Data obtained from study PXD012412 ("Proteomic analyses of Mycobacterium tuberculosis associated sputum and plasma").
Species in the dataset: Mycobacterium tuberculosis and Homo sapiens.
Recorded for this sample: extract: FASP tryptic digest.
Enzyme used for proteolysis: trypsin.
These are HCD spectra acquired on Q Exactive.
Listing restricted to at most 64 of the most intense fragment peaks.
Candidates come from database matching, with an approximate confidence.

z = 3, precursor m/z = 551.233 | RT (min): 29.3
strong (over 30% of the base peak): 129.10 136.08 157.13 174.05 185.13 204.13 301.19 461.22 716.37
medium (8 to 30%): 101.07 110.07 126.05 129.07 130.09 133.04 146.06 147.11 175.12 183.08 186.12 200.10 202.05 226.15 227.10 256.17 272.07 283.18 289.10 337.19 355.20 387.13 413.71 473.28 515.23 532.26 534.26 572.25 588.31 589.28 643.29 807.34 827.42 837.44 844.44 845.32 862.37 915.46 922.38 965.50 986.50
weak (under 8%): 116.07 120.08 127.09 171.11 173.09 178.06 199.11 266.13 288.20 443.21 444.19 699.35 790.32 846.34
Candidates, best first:
* KPEC[Carbamidomethyl]QSDW[Dioxidation]QC[Carbamidomethyl]PGK, 0.90
PTMs: carbamidomethylation on C4, dioxidation on W8 and carbamidomethylation on C10 | Matched intensity: 41% | Cleavages seen: 9 of 12 | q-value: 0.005 | Protein's organism: Homo sapiens | Measured neutral mass: 1650.677 Da | Order not fixed by the main ion series: K1-P2, C4-Q5, W8-Q9
What each peak is: 101.07: Imm-Q | 129.10: y1-H2O | 130.09: y1-NH3 | 133.04: Imm-C(cam) | 147.11: y1 | 186.12: y2-H2O | 204.13: y2 | 226.15: b2 | 283.18: y3-H2O | 301.19: y3 | 337.19: b3-H2O | 355.20: b3 | 387.13: internal PEC[Carbamidomethyl] | 443.21: y4-H2O | 444.19: y4-NH3 | 461.22: y4 | 572.25: y5-NH3 | 643.29: b5 | 790.32: y6-NH3 | 807.34: y6 | 922.38: y7